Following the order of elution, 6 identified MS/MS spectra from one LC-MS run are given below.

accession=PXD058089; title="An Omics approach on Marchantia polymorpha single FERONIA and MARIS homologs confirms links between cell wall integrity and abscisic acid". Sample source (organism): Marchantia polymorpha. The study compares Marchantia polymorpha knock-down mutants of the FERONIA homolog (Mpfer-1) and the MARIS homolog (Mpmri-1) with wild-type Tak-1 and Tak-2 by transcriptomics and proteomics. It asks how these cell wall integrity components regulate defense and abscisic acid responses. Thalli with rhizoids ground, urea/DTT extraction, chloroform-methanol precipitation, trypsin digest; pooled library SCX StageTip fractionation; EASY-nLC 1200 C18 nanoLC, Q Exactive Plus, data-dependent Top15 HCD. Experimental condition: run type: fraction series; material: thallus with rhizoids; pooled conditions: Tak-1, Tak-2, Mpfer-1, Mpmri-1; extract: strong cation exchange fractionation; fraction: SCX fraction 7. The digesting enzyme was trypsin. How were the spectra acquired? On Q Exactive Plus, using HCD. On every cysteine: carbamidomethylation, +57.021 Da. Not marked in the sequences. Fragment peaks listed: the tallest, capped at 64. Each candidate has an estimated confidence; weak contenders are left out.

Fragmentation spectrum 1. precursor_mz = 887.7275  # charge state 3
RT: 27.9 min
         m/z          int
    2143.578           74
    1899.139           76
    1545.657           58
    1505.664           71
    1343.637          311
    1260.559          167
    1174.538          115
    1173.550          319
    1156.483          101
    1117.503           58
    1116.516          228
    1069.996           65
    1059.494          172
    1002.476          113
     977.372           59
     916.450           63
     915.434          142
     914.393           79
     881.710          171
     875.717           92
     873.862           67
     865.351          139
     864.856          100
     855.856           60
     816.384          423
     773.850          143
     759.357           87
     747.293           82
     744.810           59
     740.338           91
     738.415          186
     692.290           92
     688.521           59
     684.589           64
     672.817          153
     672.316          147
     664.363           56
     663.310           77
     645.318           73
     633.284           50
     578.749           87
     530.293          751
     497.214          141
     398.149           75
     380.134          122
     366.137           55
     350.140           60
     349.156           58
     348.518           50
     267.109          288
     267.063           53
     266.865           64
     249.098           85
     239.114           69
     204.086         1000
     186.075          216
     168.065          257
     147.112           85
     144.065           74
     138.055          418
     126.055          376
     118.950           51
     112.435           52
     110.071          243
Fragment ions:
ion	m/z
y(1)	147.112
y(5)	530.293
y(6)	645.318
y(7)	759.357
y(8)	816.384
y(10)	1002.476
y(11)	1059.494
y(12)	1116.516
y(13)	1173.550
y(14)	1260.559
y(17)	1505.664
b(2)	267.109
b(3)	398.149
b(4)	497.214
b(6)	740.338
b(10)	1156.483
b(10)^2+	578.749
b(14)^2+	744.810
b(15)	1545.657
b(18)^2+	873.862
y(15)-H2O	1343.637
y(15)-H2O^2+	672.316
y(15)-NH3^2+	672.817
b(2)-H2O	249.098
b(3)-H2O	380.134
b(13)-H2O^2+	692.290
b(18)-H2O^2+	864.856
b(18)-NH3^2+	865.351
b(19)-H2O^2+	914.393
a(2)	239.114
precursor-H2O^3+	881.710
H immonium	110.071
First choice: HEMVKDEATDSGTSGGGSVGNDPNTAK
Probability: 0.99
Alternative assignments: -

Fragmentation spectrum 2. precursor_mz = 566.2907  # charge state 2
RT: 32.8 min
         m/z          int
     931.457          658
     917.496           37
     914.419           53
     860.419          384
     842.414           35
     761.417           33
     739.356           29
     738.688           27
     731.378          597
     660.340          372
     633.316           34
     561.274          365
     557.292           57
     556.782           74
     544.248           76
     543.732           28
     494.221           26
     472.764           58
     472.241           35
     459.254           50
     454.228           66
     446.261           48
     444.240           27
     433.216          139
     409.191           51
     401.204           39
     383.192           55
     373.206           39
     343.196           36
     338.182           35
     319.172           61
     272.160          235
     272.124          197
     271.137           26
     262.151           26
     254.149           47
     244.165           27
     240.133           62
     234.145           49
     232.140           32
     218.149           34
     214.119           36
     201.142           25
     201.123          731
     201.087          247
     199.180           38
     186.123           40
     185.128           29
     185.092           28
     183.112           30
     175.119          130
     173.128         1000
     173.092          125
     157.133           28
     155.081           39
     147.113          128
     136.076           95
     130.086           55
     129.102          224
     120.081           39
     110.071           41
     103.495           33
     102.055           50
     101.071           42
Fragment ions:
ion	m/z
y(1)	175.119
y(2)	262.151
y(3)	319.172
y(4)	433.216
y(5)	561.274
y(6)	660.340
y(7)	731.378
y(8)	860.419
y(9)	931.457
b(2)	201.123
b(3)	272.160
b(4)	401.204
b(5)	472.241
y(5)-NH3	544.248
y(8)-H2O	842.414
b(2)-H2O	183.112
b(3)-H2O	254.149
b(4)-H2O	383.192
b(5)-H2O	454.228
a(2)	173.128
a(3)	244.165
a(4)	373.206
int. LA-CO	157.133
int. AE-CO	173.092
int. LA	185.128
int. AE	201.087
int. AEA	272.124
Q immonium	101.071
E immonium	102.055
First choice: SLAEAVQNGSR
Probability: 0.99
Alternative assignments: -

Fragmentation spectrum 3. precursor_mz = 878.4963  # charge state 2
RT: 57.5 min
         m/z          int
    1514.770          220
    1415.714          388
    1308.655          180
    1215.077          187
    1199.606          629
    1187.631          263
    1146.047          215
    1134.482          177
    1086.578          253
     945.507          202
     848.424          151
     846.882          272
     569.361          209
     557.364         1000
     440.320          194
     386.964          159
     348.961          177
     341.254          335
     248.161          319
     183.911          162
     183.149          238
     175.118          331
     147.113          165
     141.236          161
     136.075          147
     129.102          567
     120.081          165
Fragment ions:
ion	m/z
y(1)	147.113
y(2)	248.161
y(5)	557.364
y(10)	1086.578
y(11)	1187.631
y(13)	1415.714
b(3)	341.254
b(4)	440.320
b(5)	569.361
b(11)	1199.606
y(1)-H2O	129.102
First choice: KLVVETTANQDPLVTK
Probability: 0.90
Alternative assignments: -

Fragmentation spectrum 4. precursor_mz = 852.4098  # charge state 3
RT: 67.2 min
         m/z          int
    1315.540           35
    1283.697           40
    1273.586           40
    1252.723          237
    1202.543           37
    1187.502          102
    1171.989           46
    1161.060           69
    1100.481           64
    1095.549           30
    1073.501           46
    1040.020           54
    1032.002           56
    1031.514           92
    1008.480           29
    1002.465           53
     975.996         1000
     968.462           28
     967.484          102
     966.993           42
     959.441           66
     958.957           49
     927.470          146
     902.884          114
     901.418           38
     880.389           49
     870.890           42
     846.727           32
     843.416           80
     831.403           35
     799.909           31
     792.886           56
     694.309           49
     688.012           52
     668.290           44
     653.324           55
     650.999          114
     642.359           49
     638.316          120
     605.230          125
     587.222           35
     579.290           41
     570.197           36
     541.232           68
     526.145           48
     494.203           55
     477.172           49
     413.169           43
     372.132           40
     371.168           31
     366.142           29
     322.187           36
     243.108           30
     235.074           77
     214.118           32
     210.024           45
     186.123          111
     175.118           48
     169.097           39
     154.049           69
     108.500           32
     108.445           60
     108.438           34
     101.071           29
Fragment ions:
ion	m/z
y(1)	175.118
y(12)	1283.697
y(12)^2+	642.359
y(15)^2+	799.909
y(16)^2+	843.416
y(18)^2+	927.470
y(19)^2+	975.996
y(20)^2+	1040.020
y(23)^2+	1161.060
b(2)	235.074
b(5)	477.172
b(6)	605.230
y(19)-H2O^2+	966.993
y(19)-NH3^2+	967.484
y(20)-NH3^2+	1031.514
y(21)-NH3^2+	1095.549
b(6)-CH4SO	541.232
b(6)-H2O	587.222
precursor-NH3^3+	846.727
int. PA	169.097
int. GGQ	243.108
int. GGQQ	371.168
Q immonium	101.071
First choice: SM[Oxidation]GGQQPPASAEDGEDVAITLGRPR
Probability: 0.90
Alternative assignments: -

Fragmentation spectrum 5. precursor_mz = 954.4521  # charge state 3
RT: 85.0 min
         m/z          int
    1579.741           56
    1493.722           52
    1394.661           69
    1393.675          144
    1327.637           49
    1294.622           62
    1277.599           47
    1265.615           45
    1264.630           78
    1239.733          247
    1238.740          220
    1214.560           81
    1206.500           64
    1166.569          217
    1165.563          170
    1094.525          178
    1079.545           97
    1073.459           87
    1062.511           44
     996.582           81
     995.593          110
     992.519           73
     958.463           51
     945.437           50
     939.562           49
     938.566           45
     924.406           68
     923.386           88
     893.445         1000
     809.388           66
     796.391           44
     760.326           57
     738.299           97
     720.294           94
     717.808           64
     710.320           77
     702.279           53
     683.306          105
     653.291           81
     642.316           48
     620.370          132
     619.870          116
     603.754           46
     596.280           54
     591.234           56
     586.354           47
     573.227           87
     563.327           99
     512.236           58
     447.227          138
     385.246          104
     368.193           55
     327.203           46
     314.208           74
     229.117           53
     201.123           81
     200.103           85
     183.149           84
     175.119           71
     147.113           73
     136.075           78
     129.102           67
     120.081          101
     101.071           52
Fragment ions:
ion	m/z
y(1)	175.119
y(6)	596.280
y(7)	683.306
y(8)	796.391
y(9)	893.445
y(9)^2+	447.227
y(10)	992.519
y(11)	1079.545
y(12)	1166.569
y(13)	1294.622
y(22)^2+	1062.511
b(8)	591.234
b(9)	738.299
y(13)-NH3	1277.599
b(8)-H2O	573.227
b(9)-H2O	720.294
Q immonium	101.071
F immonium	120.081
Y immonium	136.075
First choice: SGSGSSGAFPSSMSGLGLQSSVPLSSGYGGR
Probability: 0.90
Alternative assignments: -

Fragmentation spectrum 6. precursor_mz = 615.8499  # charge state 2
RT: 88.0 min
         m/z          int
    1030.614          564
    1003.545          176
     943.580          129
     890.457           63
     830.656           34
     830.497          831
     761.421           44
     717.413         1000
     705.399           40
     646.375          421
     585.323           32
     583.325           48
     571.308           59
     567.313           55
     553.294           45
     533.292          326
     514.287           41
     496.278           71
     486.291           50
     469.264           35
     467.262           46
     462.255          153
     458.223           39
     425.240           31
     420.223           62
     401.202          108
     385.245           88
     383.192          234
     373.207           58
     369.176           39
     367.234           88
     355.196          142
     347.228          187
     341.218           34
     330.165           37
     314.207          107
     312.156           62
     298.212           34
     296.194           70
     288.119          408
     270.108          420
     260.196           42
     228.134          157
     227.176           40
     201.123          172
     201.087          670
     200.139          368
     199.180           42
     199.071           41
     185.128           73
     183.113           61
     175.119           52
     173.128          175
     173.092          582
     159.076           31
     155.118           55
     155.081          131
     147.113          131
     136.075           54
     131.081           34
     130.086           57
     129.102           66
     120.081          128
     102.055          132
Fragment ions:
ion	m/z
y(1)	147.113
y(2)	260.196
y(3)	347.228
y(4)	462.255
y(5)	533.292
y(6)	646.375
y(7)	717.413
y(8)	830.497
y(9)	943.580
y(10)	1030.614
b(2)	201.087
b(3)	288.119
b(4)	401.202
b(5)	514.287
b(6)	585.323
y(1)-H2O	129.102
y(1)-NH3	130.086
b(3)-H2O	270.108
b(4)-H2O	383.192
b(5)-H2O	496.278
b(6)-H2O	567.313
a(2)	173.092
a(4)	373.207
a(5)	486.291
int. SL-CO	173.128
int. SL-H2O	183.113
int. LA	185.128
int. LL-CO	199.180
int. SL	201.123
int. LL	227.176
int. SLL-H2O	296.194
int. LLA	298.212
int. ESL-H2O	312.156
int. SLL	314.207
int. ESL	330.165
int. SLLA	385.245
E immonium	102.055
First choice: AESLLALADSLK
Probability: 0.99
Alternative assignments: -